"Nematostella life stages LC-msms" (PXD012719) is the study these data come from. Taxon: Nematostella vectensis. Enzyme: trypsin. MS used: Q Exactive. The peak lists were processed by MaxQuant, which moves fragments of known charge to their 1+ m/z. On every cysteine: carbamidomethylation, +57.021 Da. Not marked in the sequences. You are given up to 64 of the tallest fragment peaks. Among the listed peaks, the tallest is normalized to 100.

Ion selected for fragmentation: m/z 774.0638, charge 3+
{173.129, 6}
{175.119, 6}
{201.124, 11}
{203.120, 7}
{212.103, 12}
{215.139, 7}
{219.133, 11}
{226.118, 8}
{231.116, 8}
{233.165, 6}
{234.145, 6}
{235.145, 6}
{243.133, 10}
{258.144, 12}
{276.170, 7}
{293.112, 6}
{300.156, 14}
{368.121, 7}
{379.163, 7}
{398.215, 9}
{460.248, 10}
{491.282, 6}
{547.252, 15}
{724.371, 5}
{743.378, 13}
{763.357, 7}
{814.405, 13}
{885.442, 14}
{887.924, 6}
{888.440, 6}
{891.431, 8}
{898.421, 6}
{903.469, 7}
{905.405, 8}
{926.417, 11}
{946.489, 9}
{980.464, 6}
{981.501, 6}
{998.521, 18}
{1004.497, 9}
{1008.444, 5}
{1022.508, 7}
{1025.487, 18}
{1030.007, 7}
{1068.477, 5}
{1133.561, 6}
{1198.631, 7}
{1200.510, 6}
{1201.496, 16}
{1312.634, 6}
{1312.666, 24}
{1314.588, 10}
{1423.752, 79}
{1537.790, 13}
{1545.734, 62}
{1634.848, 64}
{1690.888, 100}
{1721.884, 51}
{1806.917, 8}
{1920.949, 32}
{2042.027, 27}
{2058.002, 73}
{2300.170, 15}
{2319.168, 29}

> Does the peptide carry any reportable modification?
No modification to report.

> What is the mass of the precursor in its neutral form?
With 1.00728 as the proton mass, (m/z − 1.00728) × 3 = 2319.170 Da.

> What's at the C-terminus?
Lysine, K.

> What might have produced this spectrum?
#1 ADLEGLSPNPQSLLAAHDGSTVK - secure, 99%

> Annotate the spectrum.
491.282 -> y5; 743.378 -> y7; 814.405 -> y8; 885.442 -> y9; 998.521 -> y10; 1198.631 -> y12; 1423.752 -> y14; 1537.790 -> y15; 1634.848 -> y16; 1721.884 -> y17; 946.489 -> y19(2+); 300.156 -> b3; 981.501 -> y10-NH3; 2058.002 -> b21-NH3; 258.144 -> int. GLS

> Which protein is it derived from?
Phenazine biosynthesis-like domain-containing protein (NEMVEDRAFT_v1g234942, A7S540), residues 180 to 202.

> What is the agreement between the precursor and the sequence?
Theoretical m/z 774.0642; mass error -0.5 ppm.

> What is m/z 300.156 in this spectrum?
The signal at m/z 300.156 is annotated b3: the first 3 residues (ADL), charge 1+.